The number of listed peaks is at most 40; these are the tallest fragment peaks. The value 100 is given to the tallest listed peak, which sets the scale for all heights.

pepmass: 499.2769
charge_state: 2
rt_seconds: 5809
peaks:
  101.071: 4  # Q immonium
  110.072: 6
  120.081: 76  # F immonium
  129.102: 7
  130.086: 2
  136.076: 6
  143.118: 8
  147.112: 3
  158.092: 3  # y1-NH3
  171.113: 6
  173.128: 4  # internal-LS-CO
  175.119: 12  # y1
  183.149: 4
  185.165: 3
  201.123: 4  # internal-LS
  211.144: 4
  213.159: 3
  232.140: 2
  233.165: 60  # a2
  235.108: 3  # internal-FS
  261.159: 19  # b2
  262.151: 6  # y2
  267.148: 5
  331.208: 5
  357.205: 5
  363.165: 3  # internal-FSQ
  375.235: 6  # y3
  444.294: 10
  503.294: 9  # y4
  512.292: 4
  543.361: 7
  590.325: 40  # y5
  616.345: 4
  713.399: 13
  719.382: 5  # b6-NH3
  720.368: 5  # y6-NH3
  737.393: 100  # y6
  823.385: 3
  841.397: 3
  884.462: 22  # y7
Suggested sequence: LFFSQLSR
Estimated confidence: 0.99
Molecular formula: C47H72N12O12
Mass error: -0.0 ppm
Share of listed intensity explained: 77%
Backbone bonds with an ion: 7 of 7
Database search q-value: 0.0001
Species: Mus musculus
Residues the ladder does not order: none
Apparently also in the isolation window: IPPDSETTLVLVGR (3+), giving b2 (211.144) | y2 (232.140) | y3 (331.208) | y4 (444.294) | y5 (543.361) | b8 (841.397)

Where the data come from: The sample was sourced from Mus musculus. Sample details: genotype: wild type; material: spleen; extract: integral membrane fraction (carbonate-extracted); time: adult. The enzyme used for digestion was trypsin.